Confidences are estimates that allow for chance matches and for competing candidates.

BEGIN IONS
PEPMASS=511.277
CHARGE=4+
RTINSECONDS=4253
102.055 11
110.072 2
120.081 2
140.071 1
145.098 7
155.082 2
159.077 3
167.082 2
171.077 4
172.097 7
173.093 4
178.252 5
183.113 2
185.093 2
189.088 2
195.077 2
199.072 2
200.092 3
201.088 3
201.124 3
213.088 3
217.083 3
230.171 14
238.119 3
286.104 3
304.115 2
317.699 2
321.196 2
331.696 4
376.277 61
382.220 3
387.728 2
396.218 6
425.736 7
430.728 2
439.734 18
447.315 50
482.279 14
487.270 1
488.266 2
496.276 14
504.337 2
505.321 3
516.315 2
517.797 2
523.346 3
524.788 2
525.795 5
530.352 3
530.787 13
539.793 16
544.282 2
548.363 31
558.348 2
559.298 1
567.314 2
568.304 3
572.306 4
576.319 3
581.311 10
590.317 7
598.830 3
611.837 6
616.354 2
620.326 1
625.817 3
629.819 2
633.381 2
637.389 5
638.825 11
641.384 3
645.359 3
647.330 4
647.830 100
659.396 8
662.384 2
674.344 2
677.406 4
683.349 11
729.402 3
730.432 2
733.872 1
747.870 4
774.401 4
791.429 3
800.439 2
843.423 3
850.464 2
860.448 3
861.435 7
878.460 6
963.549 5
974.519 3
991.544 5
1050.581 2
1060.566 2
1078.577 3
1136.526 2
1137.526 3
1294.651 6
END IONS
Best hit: [TMT6plex]-RFEESLSTDAETAK[TMT6plex]
Estimated probability: 99%
Chemical formula: C82[13C]8H146N20[15N]2O31; Theoretical neutral mass: 2041.0733 Da; Share of listed intensity explained: 78%; Bonds covered: 11 of 13; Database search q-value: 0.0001; Species: Desulfitobacterium hafniense
Interpreted peaks: 102.06 -> E immonium; 120.08 -> F immonium; 145.10 -> int TA-CO; 155.08 -> int TA-H2O; 171.08 -> int ST-H2O; 173.09 -> int TA; 183.11 -> int SL-H2O; 189.09 -> int ST; 199.07 -> int ES-H2O; 201.09 -> int AE; 201.12 -> int SL; 217.08 -> int ES; 230.17 -> cleaved tag; 286.10 -> int STD-H2O; 304.12 -> int STD; 331.70 -> b3(2+); 376.28 -> y1; 396.22 -> b4(2+); 430.73 -> b5-H2O(2+); 439.73 -> b5(2+); 447.32 -> y2; 487.27 -> b6-H2O(2+); 496.28 -> b6(2+); 516.32 -> b2-NH3; 530.35 -> y3-H2O; 530.79 -> b7-H2O(2+); 539.79 -> b7(2+); 548.36 -> y3; 581.31 -> b8-H2O(2+); 590.32 -> b8(2+); 638.83 -> b9-H2O(2+); 645.36 -> b3-NH3; 647.83 -> b9(2+); 659.40 -> y4-H2O; 662.38 -> b3; 674.34 -> b10-H2O(2+); 677.41 -> y4; 683.35 -> b10(2+); 730.43 -> y5-H2O; 747.87 -> b11(2+); 774.40 -> b4-NH3; 791.43 -> b4; 850.46 -> a5; 860.45 -> b5-H2O; 861.44 -> b5-NH3; 878.46 -> b5; 963.55 -> a6; 974.52 -> b6-NH3; 991.54 -> b6; 1050.58 -> a7; 1060.57 -> b7-H2O; 1078.58 -> b7; 1294.65 -> b9

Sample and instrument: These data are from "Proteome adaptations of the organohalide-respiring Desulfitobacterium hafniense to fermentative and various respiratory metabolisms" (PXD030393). In terms of species, the sample is from Desulfitobacterium hafniense DCB-2. Conditions of this sample: strain: DCB-2; material: cells; extract: OFF-Gel peptide fraction; fraction: 01. Protease for the digest: trypsin. Which instrument and fragmentation? Orbitrap Fusion Lumos and HCD.